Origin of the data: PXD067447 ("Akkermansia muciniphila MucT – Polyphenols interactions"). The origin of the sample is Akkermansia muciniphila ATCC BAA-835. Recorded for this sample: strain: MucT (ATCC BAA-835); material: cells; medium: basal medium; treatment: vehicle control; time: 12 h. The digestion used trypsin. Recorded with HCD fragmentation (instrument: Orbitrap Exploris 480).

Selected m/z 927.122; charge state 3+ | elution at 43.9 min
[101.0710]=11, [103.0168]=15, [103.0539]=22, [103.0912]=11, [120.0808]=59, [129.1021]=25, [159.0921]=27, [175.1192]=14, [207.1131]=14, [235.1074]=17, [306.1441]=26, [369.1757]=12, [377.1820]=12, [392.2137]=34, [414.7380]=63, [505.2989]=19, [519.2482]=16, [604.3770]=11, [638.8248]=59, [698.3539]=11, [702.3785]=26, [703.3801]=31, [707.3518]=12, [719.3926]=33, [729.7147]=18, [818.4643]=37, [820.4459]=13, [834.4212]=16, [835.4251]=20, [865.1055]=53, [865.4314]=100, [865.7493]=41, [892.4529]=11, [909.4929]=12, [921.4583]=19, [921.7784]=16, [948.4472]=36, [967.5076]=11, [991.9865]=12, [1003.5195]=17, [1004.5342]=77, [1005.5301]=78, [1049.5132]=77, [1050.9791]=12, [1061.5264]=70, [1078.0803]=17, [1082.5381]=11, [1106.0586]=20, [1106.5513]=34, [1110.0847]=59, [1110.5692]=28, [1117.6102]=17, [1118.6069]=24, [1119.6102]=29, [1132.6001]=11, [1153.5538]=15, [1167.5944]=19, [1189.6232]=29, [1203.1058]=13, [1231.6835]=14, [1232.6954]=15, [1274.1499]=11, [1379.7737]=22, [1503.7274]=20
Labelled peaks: immonium Q (101.0710), immonium F (120.0808), immonium W (159.0921), y(1) (175.1192), y(7)++ (414.7380), y(10)++ (638.8248), y(6)-NH3 (698.3539), y(15)-H2O++ (865.4314), parent-NH3+++ (921.4583), b(14) (1503.7274)
Call: ADYQDLIRGVAGEDWFDISPEARR
Probability: 0.60
Probable co-eluting peptide: EFRVEASELPAEGAKDPGVDLFSAGQWVDVIGTSK [z=4] - y(4) (392.2137), y(5) (505.2989), y(7) (719.3926), y(8) (818.4643), b(8) (948.4472), y(9) (1004.5342), b(9) (1061.5264), y(10) (1132.6001), y(11) (1189.6232)